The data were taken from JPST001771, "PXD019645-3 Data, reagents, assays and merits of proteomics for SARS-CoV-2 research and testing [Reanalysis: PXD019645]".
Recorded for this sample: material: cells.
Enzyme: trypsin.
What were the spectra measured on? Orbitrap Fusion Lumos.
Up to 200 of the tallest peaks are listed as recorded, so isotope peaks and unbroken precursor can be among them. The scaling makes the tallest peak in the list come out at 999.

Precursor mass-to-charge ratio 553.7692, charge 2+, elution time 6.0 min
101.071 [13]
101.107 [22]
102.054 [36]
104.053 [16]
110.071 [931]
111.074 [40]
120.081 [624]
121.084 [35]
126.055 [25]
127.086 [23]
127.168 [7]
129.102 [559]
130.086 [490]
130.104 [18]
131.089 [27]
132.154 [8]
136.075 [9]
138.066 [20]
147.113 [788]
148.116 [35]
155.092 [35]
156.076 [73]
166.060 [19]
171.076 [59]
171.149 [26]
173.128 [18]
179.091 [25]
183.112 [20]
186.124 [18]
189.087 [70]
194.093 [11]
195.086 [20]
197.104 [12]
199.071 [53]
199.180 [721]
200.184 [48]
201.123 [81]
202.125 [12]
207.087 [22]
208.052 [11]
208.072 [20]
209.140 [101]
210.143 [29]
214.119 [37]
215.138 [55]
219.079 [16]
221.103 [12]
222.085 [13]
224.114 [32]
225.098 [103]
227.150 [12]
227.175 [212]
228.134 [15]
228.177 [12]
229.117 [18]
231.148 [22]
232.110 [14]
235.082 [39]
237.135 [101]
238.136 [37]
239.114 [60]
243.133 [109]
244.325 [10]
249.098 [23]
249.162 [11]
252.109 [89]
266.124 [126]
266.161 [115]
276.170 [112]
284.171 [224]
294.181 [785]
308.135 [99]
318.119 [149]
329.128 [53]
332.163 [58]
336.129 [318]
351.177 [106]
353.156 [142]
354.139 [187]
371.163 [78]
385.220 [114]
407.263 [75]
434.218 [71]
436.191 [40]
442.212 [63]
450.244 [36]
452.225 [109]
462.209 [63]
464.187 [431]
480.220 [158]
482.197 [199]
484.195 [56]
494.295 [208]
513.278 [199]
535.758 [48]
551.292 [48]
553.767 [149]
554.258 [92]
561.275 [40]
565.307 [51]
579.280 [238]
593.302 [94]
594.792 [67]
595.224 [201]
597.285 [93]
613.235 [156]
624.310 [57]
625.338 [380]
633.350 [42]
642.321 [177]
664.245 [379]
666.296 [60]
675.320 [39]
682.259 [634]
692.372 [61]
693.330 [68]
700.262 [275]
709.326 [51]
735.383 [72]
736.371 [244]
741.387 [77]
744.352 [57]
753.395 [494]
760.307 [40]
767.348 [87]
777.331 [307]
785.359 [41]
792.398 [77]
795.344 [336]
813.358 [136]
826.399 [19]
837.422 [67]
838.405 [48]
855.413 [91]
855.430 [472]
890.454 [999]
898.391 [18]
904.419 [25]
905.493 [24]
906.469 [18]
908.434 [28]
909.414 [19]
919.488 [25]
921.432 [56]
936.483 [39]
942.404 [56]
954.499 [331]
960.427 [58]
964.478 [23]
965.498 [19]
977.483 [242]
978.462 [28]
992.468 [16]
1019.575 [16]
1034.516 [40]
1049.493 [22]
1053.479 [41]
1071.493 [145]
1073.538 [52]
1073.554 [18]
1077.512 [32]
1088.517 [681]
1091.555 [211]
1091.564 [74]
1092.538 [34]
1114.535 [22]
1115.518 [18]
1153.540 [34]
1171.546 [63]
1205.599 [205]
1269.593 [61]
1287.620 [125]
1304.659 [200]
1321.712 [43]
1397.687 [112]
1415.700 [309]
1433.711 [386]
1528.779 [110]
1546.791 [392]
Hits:
#1 ESHQMSIFK | 99%
Modified residues: none; Molecular formula: C48H75N13O15S; Precursor error: +1.1 ppm; Explained intensity: 50%; Bond coverage: 8 of 8; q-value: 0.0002; Residues the ladder does not order: none
Annotation: 147.113 y1, 294.181 y2, 407.263 y3, 494.295 y4, 625.338 y5, 753.395 y6, 890.454 y7, 977.483 y8, 354.139 b3, 482.197 b4, 613.235 b5, 700.262 b6, 813.358 b7, 960.427 b8, 129.102 y1-H2O, 130.086 y1-NH3, 276.170 y2-H2O, 735.383 y6-H2O, 736.371 y6-NH3, 199.071 b2-H2O, 336.129 b3-H2O, 464.187 b4-H2O, 595.224 b5-H2O, 682.259 b6-H2O, 795.344 b7-H2O, 942.404 b8-H2O, 102.054 a1, 189.087 a2, 785.359 a7, 553.767 p²⁺, 173.128 SI-CO internal, 183.112 SI-H2O internal, 197.104 SH-CO internal, 201.123 SI internal, 207.087 SH-H2O internal, 219.079 MS internal, 225.098 SH internal, 266.124 HQ internal, 332.163 MSI internal, 353.156 SHQ internal, 484.195 SHQM internal, 101.071 Q immonium, 101.107 K immonium, 104.053 M immonium, 110.071 H immonium, 120.081 F immonium, 111.074 H immonium M+1, 121.084 F immonium M+1, 130.104 y1-H2O M+1, 131.089 y1-NH3 M+1, 148.116 y1 M+1, 202.125 SI internal M+1